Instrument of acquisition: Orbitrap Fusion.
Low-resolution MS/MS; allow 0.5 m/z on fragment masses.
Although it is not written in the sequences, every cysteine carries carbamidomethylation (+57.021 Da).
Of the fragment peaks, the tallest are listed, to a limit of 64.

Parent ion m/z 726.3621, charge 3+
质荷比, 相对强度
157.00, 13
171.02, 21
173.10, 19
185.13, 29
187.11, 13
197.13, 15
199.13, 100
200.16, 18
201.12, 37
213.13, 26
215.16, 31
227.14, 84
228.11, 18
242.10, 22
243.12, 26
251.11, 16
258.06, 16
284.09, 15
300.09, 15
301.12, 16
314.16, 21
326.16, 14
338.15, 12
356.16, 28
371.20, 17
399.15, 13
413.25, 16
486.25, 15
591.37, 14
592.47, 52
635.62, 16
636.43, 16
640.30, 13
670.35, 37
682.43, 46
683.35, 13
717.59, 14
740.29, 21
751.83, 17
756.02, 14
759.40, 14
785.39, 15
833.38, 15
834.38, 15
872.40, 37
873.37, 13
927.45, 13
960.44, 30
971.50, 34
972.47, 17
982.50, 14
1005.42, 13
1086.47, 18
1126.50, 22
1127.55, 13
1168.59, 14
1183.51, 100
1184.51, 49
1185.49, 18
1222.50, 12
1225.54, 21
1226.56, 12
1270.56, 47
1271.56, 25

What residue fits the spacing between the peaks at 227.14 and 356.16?
Difference 129.02, in line with glutamate (E) (residue mass 129.04).

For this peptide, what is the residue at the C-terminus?
Residue: arginine (R).

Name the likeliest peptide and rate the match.
* LLELTSSYSPDVSDYK(+8)EGR(+10) (99%)

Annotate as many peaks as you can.
a2 = 199.13, y10 = 1183.51, b2 = 227.14, y10^2+ = 592.47, y10 iso1 = 1184.51, y11 = 1270.56, y5 = 670.35, y7 = 872.40, y8 = 971.50, y1 = 185.13, b3 = 356.16, y11 iso1 = 1271.56, y2 = 242.10, y9 = 1086.47, y3 = 371.20, y13-H2O^2+ = 751.83, y8 iso1 = 972.47, y8^2+ = 486.25, y6 = 785.39, y12^2+ = 717.59, y7 iso1 = 873.37, b3-H2O = 338.15

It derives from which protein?
Coilin (COIL, P38432), residues 481 to 499.

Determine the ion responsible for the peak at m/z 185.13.
The peak at m/z 185.13 is the ion y1, which here means the last residue (R), charge 1+.

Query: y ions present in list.
y1, y2, y3, y5, y6, y7, y8, y9, y10, y11 and y12.

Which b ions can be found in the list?
b2 and b3.